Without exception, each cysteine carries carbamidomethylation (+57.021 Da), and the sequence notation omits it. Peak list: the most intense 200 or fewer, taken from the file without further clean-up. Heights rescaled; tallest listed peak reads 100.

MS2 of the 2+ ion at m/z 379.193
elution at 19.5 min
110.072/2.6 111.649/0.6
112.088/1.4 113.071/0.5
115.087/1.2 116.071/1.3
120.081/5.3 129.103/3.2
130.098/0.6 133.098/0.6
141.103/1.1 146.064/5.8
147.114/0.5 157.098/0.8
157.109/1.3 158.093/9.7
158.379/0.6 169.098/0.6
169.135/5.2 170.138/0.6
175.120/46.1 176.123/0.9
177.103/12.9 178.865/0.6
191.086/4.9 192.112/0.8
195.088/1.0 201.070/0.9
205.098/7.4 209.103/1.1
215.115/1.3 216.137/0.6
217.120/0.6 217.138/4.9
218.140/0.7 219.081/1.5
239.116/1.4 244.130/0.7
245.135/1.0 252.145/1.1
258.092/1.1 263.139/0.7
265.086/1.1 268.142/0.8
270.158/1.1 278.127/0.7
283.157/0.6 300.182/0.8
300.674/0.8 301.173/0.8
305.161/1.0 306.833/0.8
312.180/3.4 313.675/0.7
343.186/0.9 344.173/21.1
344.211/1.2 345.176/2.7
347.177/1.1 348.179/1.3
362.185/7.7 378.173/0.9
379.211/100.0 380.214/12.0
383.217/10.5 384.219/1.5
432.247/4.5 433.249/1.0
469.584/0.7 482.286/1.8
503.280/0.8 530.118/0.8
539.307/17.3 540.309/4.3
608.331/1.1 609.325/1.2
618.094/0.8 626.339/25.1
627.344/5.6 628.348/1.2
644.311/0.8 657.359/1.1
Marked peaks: 175.120 = y1, 312.180 = y2, 383.217 = y3, 482.286 = y4, 539.307 = y5, 270.158 = y5++, 626.339 = y6, 313.675 = y6++, 219.081 = b2, 157.109 = y1-H2O, 158.093 = y1-NH3, 608.331 = y6-H2O, 305.161 = y6-NH3++, 201.070 = b2-H2O, 258.092 = b3-H2O, 191.086 = a2, 129.103 = int GV-CO, 157.098 = int GV, 209.103 = int AH, 244.130 = int SGV, 110.072 = immonium H, 112.088 = immonium R-NH3, 176.123 = y1 M+1, 384.219 = y3 M+1, 540.309 = y5 M+1, 627.344 = y6 M+1, 628.348 = y6 M+2
What it could be: {"MSGVAHR": "99%"}
Mods: none; Molecular formula: C30H52N12O9S; Explained intensity: 40%; Bonds covered: 6 of 6; Protein's organism: Homo sapiens; Observed mass: 756.371 Da

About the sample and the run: Taxonomy: Homo sapiens. The experiment used HCD for fragmentation.